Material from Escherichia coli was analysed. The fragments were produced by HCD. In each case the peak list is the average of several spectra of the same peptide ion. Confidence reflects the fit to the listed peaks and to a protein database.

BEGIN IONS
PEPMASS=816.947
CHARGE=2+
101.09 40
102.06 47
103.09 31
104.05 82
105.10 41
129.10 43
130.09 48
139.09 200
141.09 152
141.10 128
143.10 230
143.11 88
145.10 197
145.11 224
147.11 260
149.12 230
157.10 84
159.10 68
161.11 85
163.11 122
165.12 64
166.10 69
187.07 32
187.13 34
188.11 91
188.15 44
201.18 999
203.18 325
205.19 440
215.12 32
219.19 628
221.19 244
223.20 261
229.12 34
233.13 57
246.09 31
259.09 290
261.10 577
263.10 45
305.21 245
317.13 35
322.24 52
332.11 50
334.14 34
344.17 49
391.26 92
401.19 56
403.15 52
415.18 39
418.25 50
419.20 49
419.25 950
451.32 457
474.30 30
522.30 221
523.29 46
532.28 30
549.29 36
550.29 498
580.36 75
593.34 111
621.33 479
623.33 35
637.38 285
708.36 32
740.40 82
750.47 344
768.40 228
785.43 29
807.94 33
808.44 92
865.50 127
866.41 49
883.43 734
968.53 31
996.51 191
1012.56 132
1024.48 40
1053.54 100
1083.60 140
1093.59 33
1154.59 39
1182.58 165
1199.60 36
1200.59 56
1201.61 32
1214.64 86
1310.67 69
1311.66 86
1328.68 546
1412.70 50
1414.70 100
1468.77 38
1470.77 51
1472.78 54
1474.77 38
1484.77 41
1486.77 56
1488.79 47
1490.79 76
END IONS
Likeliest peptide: [iTRAQ8plex]-NMAFDLGEK[iTRAQ8plex] (almost certain, 99%)
Formula: C58[13C]14H117N17[15N]2O21S; Protein match: 7alpha-hydroxysteroid dehydrogenase (hdhA, P0AET8); Protein's organism: Escherichia coli; Stretches of unproven order: none
Peak assignments:
451.32	y1+
580.36	y2+
637.38	y3+
750.47	y4+
865.50	y5+
1012.56	y6+
1083.60	y7+
1214.64	y8+
419.25	b1+
550.29	b2+
621.33	b3+
768.40	b4+
883.43	b5+
996.51	b6+
1053.54	b7+
1182.58	b8+
532.28	b2-H2O+
866.41	b5-NH3+
391.26	a1+
522.30	a2+
593.34	a3+
740.40	a4+
1154.59	a8+
807.94	prec-H2O++
808.44	prec-NH3++
334.14	internal-AFD
415.18	internal-DLGE
102.06	E immonium
104.05	M immonium
305.21	tag ion
523.29	a2+ iso1